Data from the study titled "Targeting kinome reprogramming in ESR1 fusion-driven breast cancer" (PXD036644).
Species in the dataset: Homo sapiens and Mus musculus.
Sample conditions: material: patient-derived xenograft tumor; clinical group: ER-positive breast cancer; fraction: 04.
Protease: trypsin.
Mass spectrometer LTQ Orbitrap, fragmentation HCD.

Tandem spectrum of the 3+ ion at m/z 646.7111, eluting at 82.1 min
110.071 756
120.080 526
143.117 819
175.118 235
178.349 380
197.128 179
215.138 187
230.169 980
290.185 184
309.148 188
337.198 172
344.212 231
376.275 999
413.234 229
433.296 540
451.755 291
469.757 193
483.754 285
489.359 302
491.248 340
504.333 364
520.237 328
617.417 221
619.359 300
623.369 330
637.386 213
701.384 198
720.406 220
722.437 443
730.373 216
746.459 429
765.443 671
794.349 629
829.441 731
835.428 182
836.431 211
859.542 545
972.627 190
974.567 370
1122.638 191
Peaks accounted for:
376.275	y1+
489.359	y2+
617.417	y3+
746.459	y4+
859.542	y5+
972.627	y6+
344.212	b1+
491.248	b2+
701.384	b4+
829.441	b5+
483.754	b6++
637.386	b4-CH4SO+
765.443	b5-CH4SO+
110.071	imm(H)
230.169	intact tag
Candidate peptides: {"[+229.1629]-NM[+15.9949]PLQHLLEQIK[+229.1629]": "99%"}
PTMs: a TMT 6/10/11-plex tag on the N-terminus, oxidation on M2 and a TMT 6/10/11-plex tag on K12; Molecular formula: C81[13C]8H150N20[15N]2O23S; Precursor error: -3.1 ppm; Cleavages seen: 10 of 11; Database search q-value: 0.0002; Measured neutral mass: 1937.111 Da; Order taken from the database: P3-L4